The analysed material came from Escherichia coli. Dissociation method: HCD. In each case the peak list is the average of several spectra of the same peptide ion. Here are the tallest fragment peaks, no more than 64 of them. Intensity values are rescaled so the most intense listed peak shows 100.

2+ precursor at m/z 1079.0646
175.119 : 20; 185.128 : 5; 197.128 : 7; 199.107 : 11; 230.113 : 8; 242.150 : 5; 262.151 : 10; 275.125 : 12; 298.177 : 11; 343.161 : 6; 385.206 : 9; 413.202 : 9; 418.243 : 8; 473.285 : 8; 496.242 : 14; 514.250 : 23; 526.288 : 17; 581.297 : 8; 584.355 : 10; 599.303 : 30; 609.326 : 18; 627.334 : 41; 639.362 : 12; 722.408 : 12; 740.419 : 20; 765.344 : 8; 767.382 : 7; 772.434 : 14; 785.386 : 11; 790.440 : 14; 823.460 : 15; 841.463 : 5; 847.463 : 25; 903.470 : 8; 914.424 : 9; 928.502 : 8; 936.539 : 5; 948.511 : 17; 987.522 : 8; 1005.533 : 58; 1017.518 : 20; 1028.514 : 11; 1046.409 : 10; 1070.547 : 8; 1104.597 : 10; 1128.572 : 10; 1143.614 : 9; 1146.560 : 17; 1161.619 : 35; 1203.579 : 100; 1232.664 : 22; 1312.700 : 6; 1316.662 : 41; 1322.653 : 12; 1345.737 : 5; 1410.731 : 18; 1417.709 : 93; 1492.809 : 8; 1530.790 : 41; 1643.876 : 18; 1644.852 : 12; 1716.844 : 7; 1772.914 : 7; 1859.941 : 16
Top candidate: TPVSELITLGENMGLENLAR 99%
PTMs: none
Molecular formula: C92H157N25O32S
Calculated mass: 2156.1147 Da
Explained intensity: 61%
Source protein: Transcription termination factor Rho (rho, P0AG30)
Location: 9-28
Residues whose order the peaks leave open: T1-P2, G14-E16, N17-A19
Peak assignments: 175.119 y1; 473.285 y4; 772.434 y7; 903.470 y8; 1017.518 y9; 1146.560 y10; 1203.579 y11; 1316.662 y12; 1417.709 y13; 1530.790 y14; 1643.876 y15; 1772.914 y16; 1859.941 y17; 199.107 b2; 298.177 b3; 385.206 b4; 514.250 b5; 627.334 b6; 740.419 b7; 841.463 b8; 496.242 b5-H2O; 609.326 b6-H2O; 722.408 b7-H2O; 823.460 b8-H2O; 936.539 b9-H2O; 1070.547 prec-NH3^2; 185.128 int LA; 197.128 int PV; 413.202 int PVSE; 526.288 int PVSEL; 639.362 int PVSELI; 1644.852 y15 M+1